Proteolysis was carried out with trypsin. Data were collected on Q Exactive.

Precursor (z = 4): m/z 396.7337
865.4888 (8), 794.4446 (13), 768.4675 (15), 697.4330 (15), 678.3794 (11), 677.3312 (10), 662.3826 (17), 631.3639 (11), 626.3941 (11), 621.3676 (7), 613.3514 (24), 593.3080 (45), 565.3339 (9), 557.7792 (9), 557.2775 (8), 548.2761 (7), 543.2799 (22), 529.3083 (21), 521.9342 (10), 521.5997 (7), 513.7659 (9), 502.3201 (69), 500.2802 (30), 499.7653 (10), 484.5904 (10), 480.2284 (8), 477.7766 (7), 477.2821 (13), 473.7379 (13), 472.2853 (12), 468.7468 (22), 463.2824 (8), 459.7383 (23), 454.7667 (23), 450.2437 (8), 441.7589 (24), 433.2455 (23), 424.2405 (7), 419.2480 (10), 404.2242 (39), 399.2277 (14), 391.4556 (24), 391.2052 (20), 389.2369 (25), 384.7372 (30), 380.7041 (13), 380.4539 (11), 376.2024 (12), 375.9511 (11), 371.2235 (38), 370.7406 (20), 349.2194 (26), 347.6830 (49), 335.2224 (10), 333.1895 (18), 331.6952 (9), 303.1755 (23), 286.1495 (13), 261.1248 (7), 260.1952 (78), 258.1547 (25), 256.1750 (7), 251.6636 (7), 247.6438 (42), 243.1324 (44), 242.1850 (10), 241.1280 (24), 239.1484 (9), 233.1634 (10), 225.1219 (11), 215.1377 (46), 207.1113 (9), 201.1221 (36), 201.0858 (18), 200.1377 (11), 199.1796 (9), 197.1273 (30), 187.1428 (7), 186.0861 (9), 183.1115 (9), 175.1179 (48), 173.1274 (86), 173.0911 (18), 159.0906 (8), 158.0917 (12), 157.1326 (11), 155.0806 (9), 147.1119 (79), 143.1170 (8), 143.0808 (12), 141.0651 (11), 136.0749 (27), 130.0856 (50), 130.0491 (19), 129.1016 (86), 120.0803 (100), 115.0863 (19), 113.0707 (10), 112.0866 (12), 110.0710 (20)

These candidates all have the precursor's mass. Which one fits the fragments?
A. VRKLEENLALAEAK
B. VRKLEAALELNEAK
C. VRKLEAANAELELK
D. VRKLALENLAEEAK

The peptide is VRKLEAANAELELK (C).

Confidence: very strong, 99%
Annotation:
112.0866	imm(R-NH3)
120.0803	b(2)-NH3++
129.1016	y(1)-H2O+
130.0856	y(1)-NH3+
147.1119	y(1)+
239.1484	b(2)-NH3+
242.1850	y(2)-H2O+
251.6636	y(4)++
256.1750	b(2)+
260.1952	y(2)+
349.2194	b(6)++
371.2235	y(3)-H2O+
384.7372	b(7)++
389.2369	y(3)+
399.2277	b(11)+++
433.2455	b(8)-NH3++
441.7589	b(8)++
477.2821	b(9)++
502.3201	y(4)+
613.3514	y(5)-H2O+
626.3941	b(5)+
631.3639	y(5)+
697.4330	b(6)+
768.4675	b(7)+
865.4888	b(8)-NH3+